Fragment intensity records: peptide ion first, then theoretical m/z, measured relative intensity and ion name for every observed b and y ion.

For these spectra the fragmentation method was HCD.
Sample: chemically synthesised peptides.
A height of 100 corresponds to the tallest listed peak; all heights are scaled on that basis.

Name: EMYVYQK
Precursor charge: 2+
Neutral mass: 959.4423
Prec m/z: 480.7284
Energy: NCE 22
147.113 9 <y1+>
261.090 8 <b2+>
275.171 11 <y2+>
350.687 26 <y5++>
416.207 3 <y6++>
424.154 2 <b3+>
438.235 100 <y3+>
537.303 46 <y4+>
700.366 61 <y5+>
831.407 3 <y6+>
$$$$

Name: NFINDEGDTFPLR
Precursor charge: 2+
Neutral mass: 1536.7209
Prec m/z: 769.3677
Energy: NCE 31
175.119 40 <y1+>
262.119 28 <b2+>
288.203 6 <y2+>
375.203 13 <b3+>
385.256 100 <y3+>
489.246 6 <b4+>
532.324 28 <y4+>
604.273 4 <b5+>
633.372 68 <y5+>
748.399 19 <y6+>
805.420 100 <y7+>
934.463 57 <y8+>
1049.490 66 <y9+>
1163.533 85 <y10+>
$$$$

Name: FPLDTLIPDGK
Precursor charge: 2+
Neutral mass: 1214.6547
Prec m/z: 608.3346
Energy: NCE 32
147.113 5 <y1+>
204.134 40 <y2+>
245.128 21 <b2+>
319.161 6 <y3+>
358.213 4 <b3+>
416.214 100 <y4+>
473.239 8 <b4+>
529.298 13 <y5+>
534.800 41 <y10++>
574.287 3 <b5+>
642.382 6 <y6+>
687.371 7 <b6+>
743.430 11 <y7+>
800.455 5 <b7+>
858.457 26 <y8+>
971.541 19 <y9+>
1012.535 2 <b9+>
1068.594 4 <y10+>
$$$$

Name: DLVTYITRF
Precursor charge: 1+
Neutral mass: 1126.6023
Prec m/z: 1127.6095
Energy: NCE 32
229.118 25 <b2+>
322.187 6 <y2+>
328.187 22 <b3+>
423.235 9 <y3+>
429.234 34 <b4+>
536.319 6 <y4+>
592.298 15 <b5+>
699.382 9 <y5+>
705.382 7 <b6+>
800.430 4 <y6+>
806.429 3 <b7+>
899.499 3 <y7+>
962.531 22 <b8+>
1012.583 100 <y8+>
$$$$

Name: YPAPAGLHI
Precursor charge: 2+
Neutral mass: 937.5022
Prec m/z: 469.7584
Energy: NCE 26
132.102 1 <y1+>
261.123 38 <b2+>
269.161 17 <y2+>
304.182 33 <y6++>
332.160 26 <b3+>
339.700 10 <y7++>
382.245 1 <y3+>
388.227 100 <y8++>
404.211 16 <b8++>
439.266 5 <y4+>
510.303 7 <y5+>
607.356 96 <y6+>
670.356 9 <b7+>
678.393 53 <y7+>
775.446 22 <y8+>
807.415 2 <b8+>
$$$$

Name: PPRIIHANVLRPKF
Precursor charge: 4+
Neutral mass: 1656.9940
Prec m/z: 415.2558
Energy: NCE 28
166.086 17 <y1+>
232.653 1 <b4++>
289.195 3 <b5++>
300.512 4 <b8+++>
330.713 1 <y5++>
357.724 15 <b6++>
361.214 4 <y9+++>
380.247 1 <y6++>
391.234 5 <y3+>
393.243 8 <b7++>
423.263 5 <b11+++>
437.269 5 <y7++>
450.264 16 <b8++>
455.614 1 <b12+++>
464.298 2 <b4+>
472.787 8 <y8++>
488.637 1 <y12+++>
498.312 23 <b13+++>
499.798 6 <b9++>
520.988 100 <y13+++>
541.317 9 <y9++>
547.335 5 <y4+>
577.382 6 <b5+>
634.391 1 <b11++>
660.419 11 <y5+>
714.441 2 <b6+>
759.488 4 <y6+>
873.531 6 <y7+>
944.568 2 <y8+>
$$$$